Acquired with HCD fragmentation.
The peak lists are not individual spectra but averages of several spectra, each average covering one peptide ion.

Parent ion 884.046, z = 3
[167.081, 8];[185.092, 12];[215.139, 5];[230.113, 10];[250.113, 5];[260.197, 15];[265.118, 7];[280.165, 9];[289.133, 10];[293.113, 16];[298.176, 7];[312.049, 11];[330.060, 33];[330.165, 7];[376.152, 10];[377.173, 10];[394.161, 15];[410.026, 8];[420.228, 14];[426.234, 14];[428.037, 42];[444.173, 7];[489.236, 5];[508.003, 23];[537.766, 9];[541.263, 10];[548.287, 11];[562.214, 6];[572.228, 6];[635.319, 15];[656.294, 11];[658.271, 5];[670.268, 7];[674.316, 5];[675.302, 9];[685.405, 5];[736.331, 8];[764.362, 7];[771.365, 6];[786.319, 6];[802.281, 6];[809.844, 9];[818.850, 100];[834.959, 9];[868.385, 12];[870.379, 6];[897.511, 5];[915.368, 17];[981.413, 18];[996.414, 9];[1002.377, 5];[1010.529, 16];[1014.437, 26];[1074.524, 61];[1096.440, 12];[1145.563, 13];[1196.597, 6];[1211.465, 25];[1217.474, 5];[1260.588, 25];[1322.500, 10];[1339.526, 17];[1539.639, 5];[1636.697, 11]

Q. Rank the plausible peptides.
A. GAEDAQDDLVPSIQDDGC[Carbamidomethyl]ESGAC[Carbamidomethyl]KI
Confidence: confident, 99%
Alternative assignments: n/a

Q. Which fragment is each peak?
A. y15++ = 818.850, b10+ = 1014.437, y11+ = 1211.465, y9+ = 981.413, b9+ = 915.368, y12+ = 1339.526, y2+ = 260.197, y6+ = 635.319, y3+ = 420.228, internal PSIQ = 426.234, y16++ = 868.385, internal PS = 185.092, y10+ = 1096.440, internal PSIQDD = 656.294, y15+ = 1636.697, y5+ = 548.287, y12-NH3+ = 1322.500, internal PSIQD = 541.263, internal C[Carbamidomethyl]K = 289.133, a3+ = 230.113, internal PSI-H2O = 280.165, y15-H2O++ = 809.844, internal PS-H2O = 167.081, y7+ = 764.362, internal PSI = 298.176, y12++ = 670.268, b5+ = 444.173, b6+ = 572.228, b8+ = 802.281, y14+ = 1539.639